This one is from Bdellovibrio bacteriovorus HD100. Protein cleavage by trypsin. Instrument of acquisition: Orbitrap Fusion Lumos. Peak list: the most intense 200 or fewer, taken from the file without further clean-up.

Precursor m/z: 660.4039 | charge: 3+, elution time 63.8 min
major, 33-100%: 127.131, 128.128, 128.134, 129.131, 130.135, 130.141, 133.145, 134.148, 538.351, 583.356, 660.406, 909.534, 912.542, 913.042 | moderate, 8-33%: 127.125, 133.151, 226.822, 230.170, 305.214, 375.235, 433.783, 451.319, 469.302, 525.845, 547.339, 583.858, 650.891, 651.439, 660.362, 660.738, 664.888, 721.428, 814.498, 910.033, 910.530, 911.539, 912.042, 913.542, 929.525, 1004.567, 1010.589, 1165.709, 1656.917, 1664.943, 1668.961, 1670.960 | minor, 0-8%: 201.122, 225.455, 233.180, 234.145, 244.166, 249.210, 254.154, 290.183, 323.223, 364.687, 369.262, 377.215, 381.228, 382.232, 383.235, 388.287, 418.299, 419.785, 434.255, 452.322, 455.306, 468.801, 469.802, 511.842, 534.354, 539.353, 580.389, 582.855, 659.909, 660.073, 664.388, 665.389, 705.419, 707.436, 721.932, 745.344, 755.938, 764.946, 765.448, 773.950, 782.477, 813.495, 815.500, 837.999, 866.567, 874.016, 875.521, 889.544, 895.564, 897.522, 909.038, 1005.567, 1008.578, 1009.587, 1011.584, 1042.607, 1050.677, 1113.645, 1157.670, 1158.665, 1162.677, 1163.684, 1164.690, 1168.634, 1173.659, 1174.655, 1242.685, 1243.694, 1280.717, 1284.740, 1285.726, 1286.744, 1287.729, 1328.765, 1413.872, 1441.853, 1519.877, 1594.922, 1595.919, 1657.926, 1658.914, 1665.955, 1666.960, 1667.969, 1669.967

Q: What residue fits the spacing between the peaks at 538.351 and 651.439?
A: A gap of 113.088 fits leucine or isoleucine (L/I), residue mass 113.084.

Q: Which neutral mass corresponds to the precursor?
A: With 1.00728 as the proton mass, (m/z − 1.00728) × 3 = 1978.190 Da.

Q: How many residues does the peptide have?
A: It contains 9 residues.

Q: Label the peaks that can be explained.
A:
451.32  y1 +K(tmtpro)
538.35  y2 +S
651.44  y3 +I
814.50  y4 +Y
929.53  y5 +D
1042.61  y6 +L
1113.65  y7 +A
1242.69  y8 +E
369.26  b1²⁺ +(tmtpro)-K(tmtpro)
433.78  b2²⁺ +E
469.30  b3²⁺ +A
1050.68  b4 +L
525.85  b4²⁺
1165.71  b5 +D
583.36  b5²⁺
1328.77  b6 +Y
664.89  b6²⁺
1441.85  b7 +I
721.43  b7²⁺
764.95  b8²⁺ +S
755.94  b8-H2O²⁺
660.41  precursor³⁺
305.21  tag ion
127.13  tag reporter
127.13  tag reporter
128.13  tag reporter
128.13  tag reporter
129.13  tag reporter
130.14  tag reporter
130.14  tag reporter
133.15  tag reporter
133.15  tag reporter
134.15  tag reporter
452.32  y1 iso1
469.80  b3²⁺ iso1
539.35  y2 iso1
583.86  b5²⁺ iso1
660.74  precursor³⁺ iso1
665.39  b6²⁺ iso1
721.93  b7²⁺ iso1
765.45  b8²⁺ iso1
815.50  y4 iso1
1243.69  y8 iso1

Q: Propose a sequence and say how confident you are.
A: {"(tmtpro)-K(tmtpro)EALDYISK(tmtpro)": "99%"}